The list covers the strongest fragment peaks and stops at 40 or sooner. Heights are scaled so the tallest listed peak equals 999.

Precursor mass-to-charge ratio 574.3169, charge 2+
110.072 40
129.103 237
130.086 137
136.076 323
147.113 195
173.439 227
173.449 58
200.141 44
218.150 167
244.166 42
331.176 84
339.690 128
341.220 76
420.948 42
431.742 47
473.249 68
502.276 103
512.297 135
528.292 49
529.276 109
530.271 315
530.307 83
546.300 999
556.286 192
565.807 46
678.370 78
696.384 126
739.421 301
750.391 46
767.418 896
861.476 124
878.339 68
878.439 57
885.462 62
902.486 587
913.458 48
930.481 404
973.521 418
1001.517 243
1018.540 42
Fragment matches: 147.113: y1 +K | 218.150: y2 +A | 878.439: y8 | 512.297: b4 | 696.384: b6 +PS | 767.418: b7 +A | 930.481: b8 +Y | 1001.517: b9 +A | 129.103: y1-H2O | 130.086: y1-NH3 | 200.141: y2-H2O | 973.521: y9-H2O | 678.370: b6-H2O | 339.690: b6-H2O^2+ | 913.458: b8-NH3 | 739.421: a7 | 902.486: a8 | 565.807: precursor-NH3^2+ | 136.076: imm. Y
Assignment: RIQNPSAYAK
Confidence in the match: very strong
Molecular formula: C50H82N16O15 | Precursor error: +4.1 ppm | Bonds covered: 6 of 9 | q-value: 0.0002 | Organism: Homo sapiens | Stretches of unproven order: R1-I2, Q3-N4, P5-S6

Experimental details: The sample derives from Homo sapiens. No protease digestion was performed before the peptides were measured. The data come from Orbitrap Fusion.